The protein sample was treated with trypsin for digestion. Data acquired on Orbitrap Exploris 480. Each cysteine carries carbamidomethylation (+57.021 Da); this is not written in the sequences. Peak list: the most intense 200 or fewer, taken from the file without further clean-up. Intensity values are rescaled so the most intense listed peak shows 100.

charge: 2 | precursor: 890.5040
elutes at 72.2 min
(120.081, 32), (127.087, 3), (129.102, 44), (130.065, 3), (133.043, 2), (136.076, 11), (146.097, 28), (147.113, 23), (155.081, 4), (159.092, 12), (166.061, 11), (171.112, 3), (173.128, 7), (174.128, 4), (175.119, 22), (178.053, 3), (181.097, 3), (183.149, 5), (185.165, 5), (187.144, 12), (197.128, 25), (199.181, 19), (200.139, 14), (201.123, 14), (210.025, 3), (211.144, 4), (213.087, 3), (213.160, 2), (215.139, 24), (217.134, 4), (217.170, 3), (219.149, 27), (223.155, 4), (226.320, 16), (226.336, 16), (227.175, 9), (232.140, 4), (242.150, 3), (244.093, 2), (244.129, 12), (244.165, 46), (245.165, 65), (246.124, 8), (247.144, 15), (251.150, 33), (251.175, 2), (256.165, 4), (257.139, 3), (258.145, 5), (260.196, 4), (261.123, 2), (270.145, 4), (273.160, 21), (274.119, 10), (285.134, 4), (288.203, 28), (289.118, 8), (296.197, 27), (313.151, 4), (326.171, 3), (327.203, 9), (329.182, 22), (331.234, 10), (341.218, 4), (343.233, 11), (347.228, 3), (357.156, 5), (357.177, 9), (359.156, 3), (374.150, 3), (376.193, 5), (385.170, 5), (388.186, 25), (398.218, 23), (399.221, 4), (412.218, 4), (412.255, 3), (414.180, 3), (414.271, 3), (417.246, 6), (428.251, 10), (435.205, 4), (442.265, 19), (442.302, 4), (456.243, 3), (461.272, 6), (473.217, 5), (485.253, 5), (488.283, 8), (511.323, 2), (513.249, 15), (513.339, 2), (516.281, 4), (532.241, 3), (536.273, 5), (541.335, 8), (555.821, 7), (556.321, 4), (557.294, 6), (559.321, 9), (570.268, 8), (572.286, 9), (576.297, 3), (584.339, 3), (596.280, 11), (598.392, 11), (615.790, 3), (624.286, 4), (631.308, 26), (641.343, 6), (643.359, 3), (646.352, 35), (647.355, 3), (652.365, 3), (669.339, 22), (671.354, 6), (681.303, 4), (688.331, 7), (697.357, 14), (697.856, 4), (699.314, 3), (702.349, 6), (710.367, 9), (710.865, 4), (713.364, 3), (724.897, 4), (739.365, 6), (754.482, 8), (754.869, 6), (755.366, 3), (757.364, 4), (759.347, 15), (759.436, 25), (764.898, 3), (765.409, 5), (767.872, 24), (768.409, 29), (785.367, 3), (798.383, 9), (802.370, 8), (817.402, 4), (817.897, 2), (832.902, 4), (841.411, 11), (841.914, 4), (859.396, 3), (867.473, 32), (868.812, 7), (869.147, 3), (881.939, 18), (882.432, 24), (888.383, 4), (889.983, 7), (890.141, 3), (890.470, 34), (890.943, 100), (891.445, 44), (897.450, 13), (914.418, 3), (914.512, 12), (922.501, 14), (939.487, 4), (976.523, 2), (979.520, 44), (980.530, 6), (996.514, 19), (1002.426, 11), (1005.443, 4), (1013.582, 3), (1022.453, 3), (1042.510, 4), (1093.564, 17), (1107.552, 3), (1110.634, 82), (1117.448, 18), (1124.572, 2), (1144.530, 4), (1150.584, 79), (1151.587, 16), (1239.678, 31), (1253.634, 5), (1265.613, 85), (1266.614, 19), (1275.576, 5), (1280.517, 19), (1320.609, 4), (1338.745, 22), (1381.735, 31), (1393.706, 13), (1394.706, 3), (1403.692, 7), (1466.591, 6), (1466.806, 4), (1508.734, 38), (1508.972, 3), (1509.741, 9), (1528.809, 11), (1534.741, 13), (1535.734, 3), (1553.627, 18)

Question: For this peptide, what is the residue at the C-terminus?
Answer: Residue: lysine (K).

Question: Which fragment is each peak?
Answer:
y1-H2O 129.102
imm(C(cam)) 133.043
y1 147.113
a2 187.144
b2-H2O 197.128
b2 215.139
y2 244.165
b3-H2O 296.197
y3 343.233
a4 414.271
b4 442.265
y4 442.302
a5 513.339
b5 541.335
y11++ 555.821
y11++ iso1 556.321
y6 598.392
b6-H2O 652.365
y14-H2O++ 724.897
y8 754.482
y9 914.512
y10 1013.582
y11 1110.634
y12 1239.678
y13 1338.745
y14 1466.806

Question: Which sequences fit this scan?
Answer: ITVQVEPVCGVGVVVPK
Reliability: confident
Lower-ranked matches: none close
Another precursor seems to contribute: FVMGVNHEKYDNSLK/2 at m/z 890.94, with b2 247.144, y2 260.196, y3 347.228, b4 435.205, y4 461.272, y5 576.297, y6 739.365, b8 914.418, b9 1042.510, b11 1320.609, y12 1403.692, y13 1534.741